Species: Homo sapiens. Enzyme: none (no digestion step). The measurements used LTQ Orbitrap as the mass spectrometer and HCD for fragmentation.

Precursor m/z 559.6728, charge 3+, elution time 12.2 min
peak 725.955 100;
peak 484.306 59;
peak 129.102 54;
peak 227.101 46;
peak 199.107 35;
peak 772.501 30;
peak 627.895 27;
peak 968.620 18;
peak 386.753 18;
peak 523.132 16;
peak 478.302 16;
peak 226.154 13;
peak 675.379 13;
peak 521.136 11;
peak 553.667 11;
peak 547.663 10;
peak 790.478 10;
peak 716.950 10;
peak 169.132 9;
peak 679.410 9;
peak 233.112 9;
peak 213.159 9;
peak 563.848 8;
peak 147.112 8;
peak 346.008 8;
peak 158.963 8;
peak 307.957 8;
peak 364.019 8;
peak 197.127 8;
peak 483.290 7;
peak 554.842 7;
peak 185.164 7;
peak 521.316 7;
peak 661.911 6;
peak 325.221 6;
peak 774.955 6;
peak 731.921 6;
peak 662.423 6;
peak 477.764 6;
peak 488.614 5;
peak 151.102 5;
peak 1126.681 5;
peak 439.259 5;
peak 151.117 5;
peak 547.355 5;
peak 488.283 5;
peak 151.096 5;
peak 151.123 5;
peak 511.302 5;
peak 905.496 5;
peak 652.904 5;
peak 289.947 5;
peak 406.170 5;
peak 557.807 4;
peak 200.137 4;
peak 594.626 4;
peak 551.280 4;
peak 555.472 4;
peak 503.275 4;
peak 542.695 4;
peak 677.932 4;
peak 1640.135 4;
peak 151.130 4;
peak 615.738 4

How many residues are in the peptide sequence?
Residues: 16.

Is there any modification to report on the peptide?
Negative.

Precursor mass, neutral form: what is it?
With 1.00728 as the proton mass, (m/z − 1.00728) × 3 = 1675.997 Da.

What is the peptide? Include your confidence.
PEPVKSAPVPKKGSKK (99%)

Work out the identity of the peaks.
147.112 (y1 +K), 547.355 (y5), 772.501 (y7 +PK), 386.753 (y7 2+), 968.620 (y9 +PV), 1126.681 (y11 +SA), 563.848 (y11 2+), 627.895 (y12 2+ +K), 725.955 (y14 2+ +PV), 484.306 (y14 3+), 790.478 (y15 2+ +E), 227.101 (b2 +PE), 905.496 (b9), 129.102 (y1-H2O), 554.842 (y11-H2O 2+), 716.950 (y14-H2O 2+), 199.107 (a2), 553.667 (parent-H2O 3+), 169.132 (int(PV-CO)), 197.127 (int(PV)), 226.154 (int(PK)), 325.221 (int(PVK)), 483.290 (int(PVKSA))